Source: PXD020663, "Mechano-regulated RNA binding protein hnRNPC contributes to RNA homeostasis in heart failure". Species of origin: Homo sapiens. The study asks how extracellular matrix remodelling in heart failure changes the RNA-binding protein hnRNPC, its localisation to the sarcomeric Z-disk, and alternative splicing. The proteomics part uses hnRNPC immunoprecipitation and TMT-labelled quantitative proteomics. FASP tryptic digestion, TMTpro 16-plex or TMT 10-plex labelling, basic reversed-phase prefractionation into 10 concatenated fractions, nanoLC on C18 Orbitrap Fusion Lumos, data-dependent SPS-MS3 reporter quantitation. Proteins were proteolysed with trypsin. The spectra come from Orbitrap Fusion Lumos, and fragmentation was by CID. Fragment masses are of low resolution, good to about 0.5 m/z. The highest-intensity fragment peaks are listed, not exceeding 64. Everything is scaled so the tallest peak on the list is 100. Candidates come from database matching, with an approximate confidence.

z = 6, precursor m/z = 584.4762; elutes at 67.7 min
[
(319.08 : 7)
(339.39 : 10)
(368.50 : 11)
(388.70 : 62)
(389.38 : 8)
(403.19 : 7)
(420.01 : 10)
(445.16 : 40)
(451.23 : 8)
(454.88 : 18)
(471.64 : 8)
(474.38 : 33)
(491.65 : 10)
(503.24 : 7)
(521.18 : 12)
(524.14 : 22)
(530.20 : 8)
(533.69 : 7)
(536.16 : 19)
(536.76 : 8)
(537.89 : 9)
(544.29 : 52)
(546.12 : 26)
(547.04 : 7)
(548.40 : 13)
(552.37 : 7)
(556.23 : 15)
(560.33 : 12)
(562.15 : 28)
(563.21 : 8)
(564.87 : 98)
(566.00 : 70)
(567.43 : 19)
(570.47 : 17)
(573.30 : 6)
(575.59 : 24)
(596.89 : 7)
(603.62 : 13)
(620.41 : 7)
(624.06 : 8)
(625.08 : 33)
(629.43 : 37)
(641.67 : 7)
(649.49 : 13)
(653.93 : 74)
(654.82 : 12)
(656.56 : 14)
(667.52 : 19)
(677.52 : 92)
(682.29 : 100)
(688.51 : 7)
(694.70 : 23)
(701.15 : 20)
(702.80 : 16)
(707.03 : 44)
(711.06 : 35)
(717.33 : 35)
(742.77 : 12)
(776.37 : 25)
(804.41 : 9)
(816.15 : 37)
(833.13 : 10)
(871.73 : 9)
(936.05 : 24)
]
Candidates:
1) (+304.21)-TTGIVLDSGDGVTHNVPIYEGYALPHAIMR isolated at M+1 [65%]
Fragment annotation: 454.88 = y8^2+; 564.87 = y10^2+; 629.43 = y11^2+; 711.06 = y12^2+; 816.15 = y14^2+; 804.41 = y22^3+; 677.52 = b4; 776.37 = b5; 936.05 = b16^2+; 871.73 = y24^3+ or b6-18